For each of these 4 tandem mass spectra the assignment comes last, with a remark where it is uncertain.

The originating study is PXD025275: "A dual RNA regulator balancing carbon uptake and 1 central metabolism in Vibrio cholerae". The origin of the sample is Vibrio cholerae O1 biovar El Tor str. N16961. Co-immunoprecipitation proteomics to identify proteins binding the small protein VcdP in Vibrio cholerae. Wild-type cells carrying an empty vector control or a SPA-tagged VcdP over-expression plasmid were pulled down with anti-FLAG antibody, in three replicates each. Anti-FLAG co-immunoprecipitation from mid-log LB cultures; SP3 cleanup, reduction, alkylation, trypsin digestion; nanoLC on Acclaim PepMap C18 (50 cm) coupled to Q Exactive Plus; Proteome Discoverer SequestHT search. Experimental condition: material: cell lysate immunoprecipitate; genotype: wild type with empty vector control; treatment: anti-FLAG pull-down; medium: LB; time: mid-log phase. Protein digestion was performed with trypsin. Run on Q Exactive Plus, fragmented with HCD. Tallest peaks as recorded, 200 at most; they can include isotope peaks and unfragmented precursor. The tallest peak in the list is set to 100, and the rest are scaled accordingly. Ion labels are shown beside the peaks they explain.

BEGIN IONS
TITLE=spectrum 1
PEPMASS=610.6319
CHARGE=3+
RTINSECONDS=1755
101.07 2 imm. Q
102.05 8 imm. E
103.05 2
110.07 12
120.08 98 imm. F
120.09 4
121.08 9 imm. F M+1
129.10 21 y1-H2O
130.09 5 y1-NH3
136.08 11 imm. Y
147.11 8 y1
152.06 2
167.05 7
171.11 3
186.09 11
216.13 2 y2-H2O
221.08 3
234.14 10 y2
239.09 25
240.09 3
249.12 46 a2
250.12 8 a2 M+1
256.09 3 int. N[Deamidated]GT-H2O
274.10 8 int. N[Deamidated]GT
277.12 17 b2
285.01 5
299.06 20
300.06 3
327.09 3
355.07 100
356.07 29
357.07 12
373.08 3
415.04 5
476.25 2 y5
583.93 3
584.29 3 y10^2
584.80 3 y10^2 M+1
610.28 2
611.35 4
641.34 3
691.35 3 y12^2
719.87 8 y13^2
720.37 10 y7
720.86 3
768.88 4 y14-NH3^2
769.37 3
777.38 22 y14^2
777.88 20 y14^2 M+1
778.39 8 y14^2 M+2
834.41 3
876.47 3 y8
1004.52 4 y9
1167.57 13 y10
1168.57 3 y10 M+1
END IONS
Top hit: FEN[Deamidated]GTIYQRPFGGQSK (very likely, 90%)
Source protein: Succinate dehydrogenase flavoprotein subunit (VC_2089, Q9KQB1); Measured neutral mass: 1828.874 Da; Order not shown by the fragments: F1-E2, T5-I6, P10-F11, G12-Q14

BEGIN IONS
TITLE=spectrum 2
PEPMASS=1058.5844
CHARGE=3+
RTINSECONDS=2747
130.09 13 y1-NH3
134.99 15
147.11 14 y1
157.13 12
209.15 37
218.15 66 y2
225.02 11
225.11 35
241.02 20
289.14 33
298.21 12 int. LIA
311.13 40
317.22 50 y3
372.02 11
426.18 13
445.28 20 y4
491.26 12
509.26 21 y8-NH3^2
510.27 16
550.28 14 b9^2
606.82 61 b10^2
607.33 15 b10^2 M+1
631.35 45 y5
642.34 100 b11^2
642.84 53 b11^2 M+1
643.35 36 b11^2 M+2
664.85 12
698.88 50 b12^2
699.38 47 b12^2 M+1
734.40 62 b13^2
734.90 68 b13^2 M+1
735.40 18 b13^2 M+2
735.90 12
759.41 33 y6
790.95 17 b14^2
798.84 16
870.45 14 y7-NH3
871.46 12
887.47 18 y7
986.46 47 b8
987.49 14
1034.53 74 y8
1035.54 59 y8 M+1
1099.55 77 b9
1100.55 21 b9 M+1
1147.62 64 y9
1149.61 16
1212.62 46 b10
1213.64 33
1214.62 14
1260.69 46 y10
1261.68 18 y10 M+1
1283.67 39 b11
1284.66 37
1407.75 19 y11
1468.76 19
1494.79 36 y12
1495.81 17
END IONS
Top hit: [Formyl]-MDSQRNILLIALALVSFLLFQQWQVAK (likely, 80%); or none of these (long shot, 20%)
Measured neutral mass: 3172.731 Da

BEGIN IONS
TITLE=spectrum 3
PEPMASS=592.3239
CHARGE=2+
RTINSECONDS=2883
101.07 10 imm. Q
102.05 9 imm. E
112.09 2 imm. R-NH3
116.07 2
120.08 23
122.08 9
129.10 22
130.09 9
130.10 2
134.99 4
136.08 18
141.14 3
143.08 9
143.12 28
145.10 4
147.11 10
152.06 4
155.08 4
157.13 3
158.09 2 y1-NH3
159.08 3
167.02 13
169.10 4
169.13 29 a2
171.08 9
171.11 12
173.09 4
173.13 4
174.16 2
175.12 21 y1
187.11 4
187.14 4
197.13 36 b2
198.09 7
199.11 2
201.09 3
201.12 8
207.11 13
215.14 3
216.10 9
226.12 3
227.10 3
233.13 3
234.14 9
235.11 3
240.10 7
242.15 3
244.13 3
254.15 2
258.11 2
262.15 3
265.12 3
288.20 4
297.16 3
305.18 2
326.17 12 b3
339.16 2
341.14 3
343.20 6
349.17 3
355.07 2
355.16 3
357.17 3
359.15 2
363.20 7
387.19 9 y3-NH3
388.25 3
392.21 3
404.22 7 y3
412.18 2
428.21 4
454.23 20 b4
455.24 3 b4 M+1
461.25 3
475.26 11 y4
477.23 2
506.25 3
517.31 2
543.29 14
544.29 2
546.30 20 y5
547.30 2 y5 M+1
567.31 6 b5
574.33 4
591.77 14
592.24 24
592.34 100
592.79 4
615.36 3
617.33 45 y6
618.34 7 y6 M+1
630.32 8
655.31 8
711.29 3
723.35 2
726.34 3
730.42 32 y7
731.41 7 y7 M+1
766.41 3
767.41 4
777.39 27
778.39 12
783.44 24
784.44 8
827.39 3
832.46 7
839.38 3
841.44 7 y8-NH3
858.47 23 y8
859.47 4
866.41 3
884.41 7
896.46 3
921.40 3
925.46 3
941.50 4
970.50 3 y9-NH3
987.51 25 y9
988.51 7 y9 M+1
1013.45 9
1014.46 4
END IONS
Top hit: [Delta:H(2)C(2)]-VAEQLAAAQTR (very likely, 90%)
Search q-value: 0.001; Source protein: Large ribosomal subunit protein bL9 (rplI, Q9KUY9); Measured neutral mass: 1182.633 Da; Order not shown by the fragments: V1-A2, Q9-T10

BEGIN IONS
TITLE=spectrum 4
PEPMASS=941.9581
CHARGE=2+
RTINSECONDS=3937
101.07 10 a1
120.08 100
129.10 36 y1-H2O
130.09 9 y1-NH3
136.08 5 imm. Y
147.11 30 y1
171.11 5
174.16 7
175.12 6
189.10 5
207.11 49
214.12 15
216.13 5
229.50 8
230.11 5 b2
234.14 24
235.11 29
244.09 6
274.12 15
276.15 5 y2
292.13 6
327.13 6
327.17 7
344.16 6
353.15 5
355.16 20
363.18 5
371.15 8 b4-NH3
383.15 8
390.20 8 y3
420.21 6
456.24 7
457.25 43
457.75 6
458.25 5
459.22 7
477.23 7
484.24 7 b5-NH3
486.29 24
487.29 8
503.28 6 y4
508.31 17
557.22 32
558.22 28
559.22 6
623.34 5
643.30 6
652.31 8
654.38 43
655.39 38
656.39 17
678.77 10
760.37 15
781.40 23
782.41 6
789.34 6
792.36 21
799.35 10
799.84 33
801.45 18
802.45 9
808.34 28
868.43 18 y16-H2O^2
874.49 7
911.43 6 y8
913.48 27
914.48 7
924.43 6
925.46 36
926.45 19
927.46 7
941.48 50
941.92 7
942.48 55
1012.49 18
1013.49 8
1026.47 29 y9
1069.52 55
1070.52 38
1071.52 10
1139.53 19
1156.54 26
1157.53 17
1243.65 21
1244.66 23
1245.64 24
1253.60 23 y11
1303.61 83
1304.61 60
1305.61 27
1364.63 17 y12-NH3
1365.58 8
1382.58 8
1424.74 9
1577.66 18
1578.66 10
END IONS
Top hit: QTTGIQNLDASSYLNEK selected as M+1 (toss-up, 55%); or QTTGIQ[Deamidated]NLDASSYLNEK (long shot, 20%); or Q[Deamidated]TTGIQNLDASSYLNEK (long shot, 10%)
Source protein: Type I restriction modification DNA specificity domain-containing protein (VC_1768, Q9KR75); Measured neutral mass: 1881.902 Da (M+1 peak)